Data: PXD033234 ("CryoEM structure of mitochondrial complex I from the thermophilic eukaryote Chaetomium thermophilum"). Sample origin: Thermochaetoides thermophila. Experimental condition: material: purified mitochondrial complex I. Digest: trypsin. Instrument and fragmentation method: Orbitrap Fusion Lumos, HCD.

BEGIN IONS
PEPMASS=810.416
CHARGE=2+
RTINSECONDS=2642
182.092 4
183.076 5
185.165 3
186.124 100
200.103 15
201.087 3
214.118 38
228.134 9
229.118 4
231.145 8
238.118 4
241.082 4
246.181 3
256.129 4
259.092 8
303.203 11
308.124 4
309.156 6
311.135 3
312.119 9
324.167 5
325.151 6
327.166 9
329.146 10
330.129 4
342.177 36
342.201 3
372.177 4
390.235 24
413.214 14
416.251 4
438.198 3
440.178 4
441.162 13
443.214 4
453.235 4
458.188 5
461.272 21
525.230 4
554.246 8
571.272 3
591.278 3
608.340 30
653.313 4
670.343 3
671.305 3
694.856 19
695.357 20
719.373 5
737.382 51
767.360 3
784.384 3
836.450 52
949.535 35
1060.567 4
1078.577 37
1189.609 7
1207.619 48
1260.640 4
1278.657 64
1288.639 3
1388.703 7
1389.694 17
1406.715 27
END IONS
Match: NVQAEELVEFASGVK, 99%
Modifications: none; Intensity explained: 90%; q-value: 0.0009; Protein: ATP synthase subunit alpha (CTHT_0073120, G0SHR7); Organism: Chaetomium thermophilum; Precursor neutral mass: 1618.817 Da; Order not fixed by the main ion series: N1-V2, V14-K15
Marked peaks: 183.076 is internal AE-H2O; 186.124 is a2; 200.103 is internal QA; 201.087 is internal AE; 214.118 is b2; 228.134 is internal VQ; 229.118 is internal VE; 241.082 is internal EE-H2O; 246.181 is y2; 259.092 is internal EE; 303.203 is y3; 311.135 is internal QAE-H2O; 312.119 is internal AEE-H2O; 324.167 is b3-H2O; 325.151 is b3-NH3; 329.146 is internal QAE; 330.129 is internal AEE; 342.177 is b3; 342.201 is internal ELV; 372.177 is internal EEL; 390.235 is y4; 413.214 is b4; 443.214 is internal AEEL; 458.188 is internal QAEE; 461.272 is y5; 525.230 is b5-NH3; 608.340 is y6; 671.305 is b6; 694.856 is y13-H2O^2; 695.357 is y13-H2O^2+i; 719.373 is y7-H2O; 737.382 is y7; 767.360 is b7-NH3; 784.384 is b7; 836.450 is y8; 949.535 is y9; 1060.567 is y10-H2O; 1078.577 is y10; 1189.609 is y11-H2O; 1207.619 is y11; 1260.640 is y12-H2O; 1278.657 is y12; 1388.703 is y13-H2O; 1389.694 is y13-NH3; 1406.715 is y13